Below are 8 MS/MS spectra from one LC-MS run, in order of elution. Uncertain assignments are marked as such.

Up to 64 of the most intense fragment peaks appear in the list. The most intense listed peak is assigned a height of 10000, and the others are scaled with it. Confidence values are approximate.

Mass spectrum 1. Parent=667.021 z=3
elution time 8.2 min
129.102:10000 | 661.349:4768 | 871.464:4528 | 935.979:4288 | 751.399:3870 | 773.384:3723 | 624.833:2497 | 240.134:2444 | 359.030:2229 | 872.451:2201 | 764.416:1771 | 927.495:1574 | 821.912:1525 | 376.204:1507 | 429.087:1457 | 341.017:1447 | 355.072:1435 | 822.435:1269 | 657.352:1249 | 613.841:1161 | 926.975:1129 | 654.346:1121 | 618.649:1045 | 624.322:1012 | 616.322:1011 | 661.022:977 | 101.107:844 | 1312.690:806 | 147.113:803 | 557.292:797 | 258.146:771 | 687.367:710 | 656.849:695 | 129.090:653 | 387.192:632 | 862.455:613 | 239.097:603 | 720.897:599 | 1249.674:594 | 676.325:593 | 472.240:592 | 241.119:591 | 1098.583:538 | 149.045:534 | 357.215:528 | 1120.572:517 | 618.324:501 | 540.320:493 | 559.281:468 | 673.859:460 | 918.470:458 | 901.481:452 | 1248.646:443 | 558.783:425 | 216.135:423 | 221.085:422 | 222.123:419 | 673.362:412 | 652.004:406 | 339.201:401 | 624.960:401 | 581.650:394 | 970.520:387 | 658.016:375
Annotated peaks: -
Likeliest peptide: no peptide assigned

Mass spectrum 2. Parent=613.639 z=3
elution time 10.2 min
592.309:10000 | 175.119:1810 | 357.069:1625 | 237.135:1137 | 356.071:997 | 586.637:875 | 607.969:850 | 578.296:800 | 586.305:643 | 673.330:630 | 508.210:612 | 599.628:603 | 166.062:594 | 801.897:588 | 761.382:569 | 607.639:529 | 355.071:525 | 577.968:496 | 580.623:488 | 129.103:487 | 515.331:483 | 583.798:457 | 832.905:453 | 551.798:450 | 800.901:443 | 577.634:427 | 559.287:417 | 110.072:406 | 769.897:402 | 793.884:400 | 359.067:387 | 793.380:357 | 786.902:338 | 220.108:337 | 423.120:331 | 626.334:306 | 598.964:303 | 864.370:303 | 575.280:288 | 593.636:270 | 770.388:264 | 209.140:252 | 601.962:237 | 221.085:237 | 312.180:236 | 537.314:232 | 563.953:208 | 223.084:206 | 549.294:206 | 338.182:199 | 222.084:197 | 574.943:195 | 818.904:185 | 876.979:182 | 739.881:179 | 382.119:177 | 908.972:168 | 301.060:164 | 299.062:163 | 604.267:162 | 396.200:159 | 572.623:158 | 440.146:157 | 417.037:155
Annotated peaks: 175.12 is y1; 312.18 is y2; 583.80 is y9^2; 801.90 is y13^2; 580.62 is y14^3; 237.14 is b2; 338.18 is b3; 673.33 is b6; 832.91 is b14^2; 396.20 is y3-17; 551.80 is y9-64^2; 575.28 is y9-17^2; 769.90 is y13-64^2; 793.38 is y13-17^2; 209.14 is a2; 592.31 is parent-64^3; 607.64 is parent-18^3; 607.97 is parent-17^3; 110.07 is imm(H); 793.88 is y13-17^2 isotope
Likeliest peptide: VHTVVDRPQQPM[Oxidation]THR with a sodium ion in place of a proton (+21.982 Da); the site is not settled
Posterior probability: 0.30
Other possibilities: something unlisted, 0.70

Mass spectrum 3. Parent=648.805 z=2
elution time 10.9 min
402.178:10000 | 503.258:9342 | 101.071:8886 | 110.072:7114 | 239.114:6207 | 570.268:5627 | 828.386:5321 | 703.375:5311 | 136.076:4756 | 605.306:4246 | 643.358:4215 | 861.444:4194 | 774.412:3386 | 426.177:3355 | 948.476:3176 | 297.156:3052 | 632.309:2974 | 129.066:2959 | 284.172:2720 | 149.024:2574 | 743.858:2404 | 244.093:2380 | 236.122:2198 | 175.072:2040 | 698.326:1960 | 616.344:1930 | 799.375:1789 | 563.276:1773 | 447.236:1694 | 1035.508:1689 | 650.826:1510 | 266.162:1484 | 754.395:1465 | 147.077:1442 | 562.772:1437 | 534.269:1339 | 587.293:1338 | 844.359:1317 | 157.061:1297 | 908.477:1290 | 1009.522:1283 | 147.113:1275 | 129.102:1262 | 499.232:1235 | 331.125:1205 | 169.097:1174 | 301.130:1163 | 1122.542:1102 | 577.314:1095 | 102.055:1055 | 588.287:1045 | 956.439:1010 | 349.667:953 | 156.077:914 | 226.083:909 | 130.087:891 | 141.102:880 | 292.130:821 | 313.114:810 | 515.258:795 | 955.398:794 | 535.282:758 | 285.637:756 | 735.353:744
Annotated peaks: 503.26 is y5; 616.34 is y6; 703.38 is y7; 774.41 is y8; 861.44 is y9; 948.48 is y10; 1035.51 is y11; 1122.54 is y12; 175.07 is b2; 157.06 is b2-18; 244.09 is b3-18; 331.13 is b4-18; 147.08 is a2
Likeliest peptide: SSSSSSASLPSSGR
Posterior probability: 0.99
Mods: none
Elemental formula: C49H85N17O24
Monoisotopic mass: 1295.5953 Da
Intensity explained: 24%
Backbone bonds with an ion: 8 of 13
Order not fixed by the main ion series: P10-R14

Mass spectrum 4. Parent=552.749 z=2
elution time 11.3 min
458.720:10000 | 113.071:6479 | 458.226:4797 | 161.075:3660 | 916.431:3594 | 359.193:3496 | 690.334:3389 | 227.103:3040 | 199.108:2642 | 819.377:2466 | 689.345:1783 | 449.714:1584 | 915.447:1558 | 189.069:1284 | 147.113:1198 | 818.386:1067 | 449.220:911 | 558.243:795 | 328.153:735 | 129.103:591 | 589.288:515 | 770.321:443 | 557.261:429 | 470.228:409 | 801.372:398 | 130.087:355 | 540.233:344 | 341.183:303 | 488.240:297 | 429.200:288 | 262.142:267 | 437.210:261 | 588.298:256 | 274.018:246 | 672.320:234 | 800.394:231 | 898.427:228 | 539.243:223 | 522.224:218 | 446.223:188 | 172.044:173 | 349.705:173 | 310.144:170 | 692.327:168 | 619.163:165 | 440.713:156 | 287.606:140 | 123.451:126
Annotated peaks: 147.11 is y1; 262.14 is y2; 359.19 is y3; 488.24 is y4; 589.29 is y5; 690.33 is y6; 819.38 is y7; 916.43 is y8; 458.72 is y8^2; 189.07 is b2; 129.10 is y1-18; 130.09 is y1-17; 341.18 is y3-18; 470.23 is y4-18; 672.32 is y6-18; 801.37 is y7-18; 898.43 is y8-18; 449.71 is y8-18^2; 161.08 is a2; 199.11 is int(PE-28); 227.10 is int(PE); 310.14 is int(PET-18); 328.15 is int(PET); 429.20 is int(PETT); 558.24 is int(PETTQ[Deamidated])
Likeliest peptide: GMPETTQ[Deamidated]PDK
Posterior probability: 0.99
Mods: deamidation on Q7
Elemental formula: C45H73N11O19S
Monoisotopic mass: 1103.4805 Da
Intensity explained: 67%
Backbone bonds with an ion: 8 of 9
Order not fixed by the main ion series: G1-M2

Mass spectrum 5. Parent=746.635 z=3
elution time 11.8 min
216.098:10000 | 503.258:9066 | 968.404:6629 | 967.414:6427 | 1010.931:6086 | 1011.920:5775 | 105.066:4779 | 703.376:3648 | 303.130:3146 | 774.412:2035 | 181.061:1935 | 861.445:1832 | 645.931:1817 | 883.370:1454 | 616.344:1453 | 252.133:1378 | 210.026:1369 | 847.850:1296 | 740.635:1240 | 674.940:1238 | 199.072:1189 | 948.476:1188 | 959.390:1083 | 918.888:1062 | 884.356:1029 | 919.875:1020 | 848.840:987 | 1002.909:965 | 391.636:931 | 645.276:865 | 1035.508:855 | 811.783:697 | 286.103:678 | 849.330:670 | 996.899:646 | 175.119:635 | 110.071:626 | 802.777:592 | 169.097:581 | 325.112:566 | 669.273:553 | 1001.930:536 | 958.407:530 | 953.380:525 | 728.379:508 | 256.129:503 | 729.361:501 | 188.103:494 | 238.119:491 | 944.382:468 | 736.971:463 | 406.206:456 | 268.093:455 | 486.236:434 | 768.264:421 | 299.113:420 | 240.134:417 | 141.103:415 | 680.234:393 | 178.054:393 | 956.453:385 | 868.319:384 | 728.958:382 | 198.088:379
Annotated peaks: 175.12 is y1; 406.21 is y4; 503.26 is y5; 252.13 is y5^2; 616.34 is y6; 703.38 is y7; 774.41 is y8; 861.45 is y9; 948.48 is y10; 1035.51 is y11; 645.93 is y20^3; 674.94 is y21^3; 216.10 is b2; 303.13 is b3; 486.24 is y5-17; 959.39 is y20-18^2; 1002.91 is y21-18^2; 198.09 is b2-18; 199.07 is b2-17; 286.10 is b3-17; 188.10 is a2; 740.64 is parent-18^3; 141.10 is int(PA-28); 169.10 is int(PA); 238.12 is int(SPA-18); 240.13 is int(PAA); 256.13 is int(SPA)
Likeliest peptide: SQSPAASDC[Carbamidomethyl]SSSSSSASLPSSGR with a calcium ion in place of two protons (+37.947 Da); the site is not settled
Posterior probability: 0.90

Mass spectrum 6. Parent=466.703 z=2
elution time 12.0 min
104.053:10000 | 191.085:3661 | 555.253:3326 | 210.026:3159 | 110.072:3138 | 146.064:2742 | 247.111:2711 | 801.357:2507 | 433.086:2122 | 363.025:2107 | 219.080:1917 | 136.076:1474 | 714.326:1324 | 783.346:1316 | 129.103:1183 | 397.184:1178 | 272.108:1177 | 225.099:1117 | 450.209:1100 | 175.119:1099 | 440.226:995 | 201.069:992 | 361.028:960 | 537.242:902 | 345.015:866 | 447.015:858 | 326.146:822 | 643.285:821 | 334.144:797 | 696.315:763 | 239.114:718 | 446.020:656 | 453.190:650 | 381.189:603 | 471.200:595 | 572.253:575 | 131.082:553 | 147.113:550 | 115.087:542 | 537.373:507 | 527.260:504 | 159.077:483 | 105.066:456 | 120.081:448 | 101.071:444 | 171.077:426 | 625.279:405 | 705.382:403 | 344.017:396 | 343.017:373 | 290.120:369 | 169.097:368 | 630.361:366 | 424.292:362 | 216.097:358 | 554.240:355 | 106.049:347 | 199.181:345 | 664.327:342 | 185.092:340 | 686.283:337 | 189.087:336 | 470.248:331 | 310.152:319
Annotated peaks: 247.11 is y2; 334.14 is y3; 471.20 is y4; 572.25 is y5; 643.29 is y6; 714.33 is y7; 801.36 is y8; 219.08 is b2; 290.12 is b3; 783.35 is b8; 453.19 is y4-18; 554.24 is y5-18; 625.28 is y6-18; 696.32 is y7-18; 201.07 is b2-18; 272.11 is b3-18; 191.09 is a2; 131.08 is int(SA-28); 159.08 is int(SA); 185.09 is int(SP); 225.10 is int(HS); 239.11 is int(TH); 310.15 is int(ATH); 326.15 is int(THS); 381.19 is int(AATH); 397.18 is int(ATHS); 104.05 is imm(M); 110.07 is imm(H)
Likeliest peptide: MSAATHSPM
Posterior probability: 0.99
Mods: none
Elemental formula: C37H61N11O13S2
Monoisotopic mass: 931.3892 Da
Intensity explained: 56%
Backbone bonds with an ion: 8 of 8
Order not fixed by the main ion series: none

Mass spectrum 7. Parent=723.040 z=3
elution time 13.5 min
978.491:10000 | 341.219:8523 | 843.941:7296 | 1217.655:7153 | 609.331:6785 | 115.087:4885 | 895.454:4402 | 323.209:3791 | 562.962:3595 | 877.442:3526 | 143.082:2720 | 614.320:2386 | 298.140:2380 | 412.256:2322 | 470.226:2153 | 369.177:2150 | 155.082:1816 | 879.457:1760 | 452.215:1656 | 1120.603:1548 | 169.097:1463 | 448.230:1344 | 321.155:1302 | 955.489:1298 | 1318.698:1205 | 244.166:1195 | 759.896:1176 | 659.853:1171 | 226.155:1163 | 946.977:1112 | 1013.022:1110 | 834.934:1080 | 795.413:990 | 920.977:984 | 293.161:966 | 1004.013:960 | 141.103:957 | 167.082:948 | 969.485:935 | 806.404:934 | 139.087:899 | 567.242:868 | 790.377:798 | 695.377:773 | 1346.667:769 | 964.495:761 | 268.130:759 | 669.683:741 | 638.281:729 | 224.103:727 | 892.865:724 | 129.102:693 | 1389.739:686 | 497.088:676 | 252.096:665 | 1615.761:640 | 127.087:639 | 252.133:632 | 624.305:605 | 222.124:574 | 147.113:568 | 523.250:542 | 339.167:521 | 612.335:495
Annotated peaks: 147.11 is y1; 244.17 is y2; 341.22 is y3; 412.26 is y4; 612.34 is y6; 895.45 is y9; 448.23 is y9^2; 1120.60 is y11; 1217.66 is y12; 609.33 is y12^2; 1318.70 is y13; 659.85 is y13^2; 1389.74 is y14; 695.38 is y14^2; 759.90 is y15^2; 795.41 is y16^2; 843.94 is y17^2; 879.46 is y18^2; 920.98 is y19^2; 964.50 is y20^2; 1013.02 is y21^2; 143.08 is b2; 129.10 is y1-18; 226.16 is y2-18; 323.21 is y3-18; 877.44 is y9-18; 834.93 is y17-18^2; 955.49 is y20-18^2; 1004.01 is y21-18^2; 222.12 is b3-18; 115.09 is a2; 127.09 is int(T[Dehydrated]A-28); 141.10 is int(AP-28); 155.08 is int(T[Dehydrated]A); 169.10 is int(AP); 252.13 is int(T[Dehydrated]AP); 268.13 is int(PST[Dehydrated]); 298.14 is int(PAE); 339.17 is int(APST[Dehydrated]); 369.18 is int(APAE); 470.23 is int(PAEAT)
Likeliest peptide: AAPST[Dehydrated]APAEATPPKPGEAEAPPK
Posterior probability: 0.75
Other possibilities: AAPS[Dehydrated]TAPAEATPPKPGEAEAPPK, 0.10

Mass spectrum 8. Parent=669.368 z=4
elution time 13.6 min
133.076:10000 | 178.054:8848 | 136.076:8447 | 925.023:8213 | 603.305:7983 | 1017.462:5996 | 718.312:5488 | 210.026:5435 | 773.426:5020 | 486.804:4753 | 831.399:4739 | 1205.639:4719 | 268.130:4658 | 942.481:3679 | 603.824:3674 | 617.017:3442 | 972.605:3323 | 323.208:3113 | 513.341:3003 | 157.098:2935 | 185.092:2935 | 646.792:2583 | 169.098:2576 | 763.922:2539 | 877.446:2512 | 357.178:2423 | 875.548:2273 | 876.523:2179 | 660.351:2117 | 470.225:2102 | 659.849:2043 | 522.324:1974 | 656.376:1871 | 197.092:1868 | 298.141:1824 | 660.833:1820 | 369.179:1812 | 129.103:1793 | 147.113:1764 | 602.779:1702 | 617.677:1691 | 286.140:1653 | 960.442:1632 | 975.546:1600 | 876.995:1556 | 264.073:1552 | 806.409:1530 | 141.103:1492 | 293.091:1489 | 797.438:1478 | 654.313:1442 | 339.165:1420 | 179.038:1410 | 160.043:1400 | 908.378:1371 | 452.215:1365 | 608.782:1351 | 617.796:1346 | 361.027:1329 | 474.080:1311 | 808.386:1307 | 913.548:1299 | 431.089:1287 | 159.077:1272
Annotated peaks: 147.11 is y1; 513.34 is y5; 875.55 is y8; 972.61 is y9; 486.80 is y9^2; 522.32 is y10^2; 763.92 is y15^2; 925.02 is y18^2; 617.02 is y18^3; 975.55 is y19^2; 773.43 is y23^3; 185.09 is b2; 286.14 is b3; 357.18 is b4; 654.31 is b7; 129.10 is y1-18; 268.13 is b3-18; 339.17 is b4-18; 808.39 is b9-18; 157.10 is a2; 298.14 is int(PAE); 323.21 is int(PPK); 369.18 is int(APAE); 470.23 is int(PAEAT)
Likeliest peptide: PSTAPAEATPPKPGEAEAPPKHPGVLK
Posterior probability: 0.90
Mods: none
Elemental formula: C120H192N32O37
Monoisotopic mass: 2673.4126 Da
Intensity explained: 36%
Backbone bonds with an ion: 12 of 26
Order not fixed by the main ion series: P1-S2, P5-E7, P10-K12, P13-E17, P20-H22, P23-L26

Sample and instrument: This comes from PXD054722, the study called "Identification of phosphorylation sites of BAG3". The sample derives from Homo sapiens. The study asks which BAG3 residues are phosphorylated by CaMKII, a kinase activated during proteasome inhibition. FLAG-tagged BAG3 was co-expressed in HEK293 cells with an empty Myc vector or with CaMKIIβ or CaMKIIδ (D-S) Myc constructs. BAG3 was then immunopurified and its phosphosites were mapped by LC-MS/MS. Conditions of this sample: strain: HEK293; material: cells; genotype: BAG3-FLAG + CaMKIIβ(D-S)-Myc overexpression; extract: anti-FLAG immunoprecipitate, BAG3 gel band, trypsin digest. The protein sample was treated with trypsin for digestion. Fragmentation: HCD; instrument: Q Exactive.